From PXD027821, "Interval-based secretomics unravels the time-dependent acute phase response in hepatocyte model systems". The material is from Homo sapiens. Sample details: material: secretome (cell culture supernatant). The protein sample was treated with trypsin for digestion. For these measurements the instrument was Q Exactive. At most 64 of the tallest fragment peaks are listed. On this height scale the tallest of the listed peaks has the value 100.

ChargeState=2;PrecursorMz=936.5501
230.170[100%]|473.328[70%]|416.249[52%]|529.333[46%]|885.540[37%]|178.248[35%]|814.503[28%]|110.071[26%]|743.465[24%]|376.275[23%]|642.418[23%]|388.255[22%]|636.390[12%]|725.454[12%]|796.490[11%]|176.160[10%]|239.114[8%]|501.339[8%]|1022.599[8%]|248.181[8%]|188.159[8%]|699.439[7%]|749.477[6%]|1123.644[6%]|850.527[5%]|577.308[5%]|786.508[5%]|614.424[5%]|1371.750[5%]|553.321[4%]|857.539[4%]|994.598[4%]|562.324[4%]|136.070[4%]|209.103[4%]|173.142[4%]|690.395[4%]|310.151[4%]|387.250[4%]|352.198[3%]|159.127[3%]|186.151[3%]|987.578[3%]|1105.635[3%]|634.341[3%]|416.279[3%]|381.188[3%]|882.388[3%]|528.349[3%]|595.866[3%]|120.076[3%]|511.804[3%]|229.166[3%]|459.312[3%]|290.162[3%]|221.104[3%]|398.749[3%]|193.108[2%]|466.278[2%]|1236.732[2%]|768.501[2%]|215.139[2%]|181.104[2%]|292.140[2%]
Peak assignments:
230.170: whole tag
473.328: y2
416.249: b1
529.333: b2
885.540: b6
814.503: b5
110.071: imm. H
743.465: b4
376.275: y1
642.418: b3
388.255: a1
636.390: y3
725.454: b4-18
796.490: b5-18
239.114: int HT
501.339: a2
1022.599: b7
749.477: y4
1123.644: b8
850.527: y5
786.508: a5
614.424: a3
553.321: b8-18^2+
857.539: a6
994.598: a7
562.324: b8^2+
209.103: int AH
310.151: int AHT
352.198: int HTI
987.578: y6
1105.635: b8-18
381.188: int TAAH
511.804: b7^2+
221.104: int HT-18
1236.732: b9
215.139: int LT
292.140: int AHT-18
Best candidate: [+229.1629]-WILTAAHTIYPK[+229.1629]
Confidence: tentative, 45%
Lower-ranked matches: [+229.1629]-WILTAAHTLYPK[+229.1629], tentative, 45%
Observed mass: 1871.086 Da